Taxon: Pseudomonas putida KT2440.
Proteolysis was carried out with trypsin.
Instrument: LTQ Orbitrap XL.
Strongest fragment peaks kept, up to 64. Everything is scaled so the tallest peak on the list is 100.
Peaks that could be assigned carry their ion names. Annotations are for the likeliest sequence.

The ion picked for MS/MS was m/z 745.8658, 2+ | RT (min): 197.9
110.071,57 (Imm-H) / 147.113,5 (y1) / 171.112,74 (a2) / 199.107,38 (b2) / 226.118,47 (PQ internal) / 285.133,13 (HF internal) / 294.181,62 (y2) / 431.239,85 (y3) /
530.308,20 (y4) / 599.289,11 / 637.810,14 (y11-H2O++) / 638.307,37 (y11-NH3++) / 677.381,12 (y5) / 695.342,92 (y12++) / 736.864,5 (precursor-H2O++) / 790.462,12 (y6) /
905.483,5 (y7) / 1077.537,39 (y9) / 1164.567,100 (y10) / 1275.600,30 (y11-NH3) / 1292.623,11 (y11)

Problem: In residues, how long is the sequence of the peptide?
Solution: 13 amino acid residues.

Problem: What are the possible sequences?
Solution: TPQSGDDLFVHFK
Est. probability: 0.99

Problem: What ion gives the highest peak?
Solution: The ion y10 accounts for m/z 1164.567: the last 10 residues (SGDDLFVHFK), charge 1+.

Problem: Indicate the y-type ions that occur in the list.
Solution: y1, y2, y3, y4, y5, y6, y7, y9, y10, y11 and y12.

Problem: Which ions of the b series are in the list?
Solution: b2.

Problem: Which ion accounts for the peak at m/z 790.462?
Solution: Ion y6 is the peak at m/z 790.462: the last 6 residues (LFVHFK), charge 1+.